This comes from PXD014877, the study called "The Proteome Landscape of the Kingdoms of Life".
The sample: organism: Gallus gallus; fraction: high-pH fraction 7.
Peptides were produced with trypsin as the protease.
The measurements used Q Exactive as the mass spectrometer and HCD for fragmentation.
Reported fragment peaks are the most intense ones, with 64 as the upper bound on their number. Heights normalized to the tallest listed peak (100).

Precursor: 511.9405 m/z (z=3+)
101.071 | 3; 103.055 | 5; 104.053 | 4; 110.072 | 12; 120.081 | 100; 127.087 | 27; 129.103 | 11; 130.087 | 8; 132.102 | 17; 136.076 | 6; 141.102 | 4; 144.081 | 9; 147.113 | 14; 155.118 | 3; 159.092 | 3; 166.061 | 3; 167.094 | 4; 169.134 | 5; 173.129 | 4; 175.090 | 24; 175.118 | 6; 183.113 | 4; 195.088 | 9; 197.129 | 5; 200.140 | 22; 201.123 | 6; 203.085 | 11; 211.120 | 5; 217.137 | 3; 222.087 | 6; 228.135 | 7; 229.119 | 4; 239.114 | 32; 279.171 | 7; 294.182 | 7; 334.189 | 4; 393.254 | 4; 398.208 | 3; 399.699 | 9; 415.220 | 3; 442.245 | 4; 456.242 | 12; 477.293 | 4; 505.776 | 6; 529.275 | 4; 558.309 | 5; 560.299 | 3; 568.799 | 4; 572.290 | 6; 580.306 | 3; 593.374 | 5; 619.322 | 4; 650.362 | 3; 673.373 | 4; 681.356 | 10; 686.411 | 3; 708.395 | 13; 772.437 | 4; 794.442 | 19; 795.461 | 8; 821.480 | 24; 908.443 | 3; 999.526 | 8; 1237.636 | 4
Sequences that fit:
- THPVHPELVSGTFL: 99%
PTMs: none; Theoretical neutral mass: 1532.7987 Da; Neutral mass: 1532.800 Da; Cleavage: one end was not made by the enzyme; Order not shown by the fragments: T1-H2, P3-H5, P6-E7, S10-T12
Peak labels: imm(H) (110.072); imm(F) (120.081); y1 (132.102); a2 (211.120); b2 (239.114); y2 (279.171); internal HPV (334.189); b7 2+ (399.699); b8 2+ (456.242); b9 2+ (505.776); b11-H2O 2+ (568.799); b5 (572.290); b12-H2O 2+ (619.322); internal PVHPEL (673.373); b12-H2O (1237.636)